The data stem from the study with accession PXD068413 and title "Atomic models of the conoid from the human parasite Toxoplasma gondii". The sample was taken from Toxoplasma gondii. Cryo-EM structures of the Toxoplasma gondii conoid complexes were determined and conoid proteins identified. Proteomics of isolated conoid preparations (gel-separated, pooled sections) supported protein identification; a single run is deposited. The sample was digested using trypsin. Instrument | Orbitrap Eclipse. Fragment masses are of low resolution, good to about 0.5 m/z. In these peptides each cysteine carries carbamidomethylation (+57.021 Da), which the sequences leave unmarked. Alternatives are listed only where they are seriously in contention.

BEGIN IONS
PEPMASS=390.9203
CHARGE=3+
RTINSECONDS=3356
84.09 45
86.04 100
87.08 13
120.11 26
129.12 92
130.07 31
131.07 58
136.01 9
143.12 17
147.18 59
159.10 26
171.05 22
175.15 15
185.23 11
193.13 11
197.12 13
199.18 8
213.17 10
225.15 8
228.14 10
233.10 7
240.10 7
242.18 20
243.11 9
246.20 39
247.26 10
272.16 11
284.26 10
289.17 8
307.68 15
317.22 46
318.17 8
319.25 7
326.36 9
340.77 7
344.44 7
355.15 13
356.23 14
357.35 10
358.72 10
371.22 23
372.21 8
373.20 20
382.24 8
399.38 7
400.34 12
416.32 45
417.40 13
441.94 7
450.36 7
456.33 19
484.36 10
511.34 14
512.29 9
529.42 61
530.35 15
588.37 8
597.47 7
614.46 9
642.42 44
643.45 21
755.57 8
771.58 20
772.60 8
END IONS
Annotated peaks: 147.18: y1; 246.20: y2; 317.22: y3; 416.32: y4; 529.42: y5; 771.58: y7; 450.36: y8^2; 159.10: b2; 272.16: b3; 400.34: b4; 755.57: b7; 129.12: y1-H2O; 399.38: y4-NH3; 382.24: b4-H2O; 511.34: b5-H2O; 131.07: a2; 642.42: b6 or y6; 86.04: immonium L/I; 417.40: y4 13C; 530.35: y5 13C; 772.60: y7 13C
Match: SALKEILVAVK (0.99)
Modified residues: none | Mass error: +0.6 ppm | Intensity explained: 55% | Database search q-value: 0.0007 | Source protein: Microneme protein MIC11 (MIC11, A0A125YJF8) | Position in protein: 73-83 | Precursor neutral mass: 1169.739 Da | Residues whose order the peaks leave open: S1-A2, E5-I6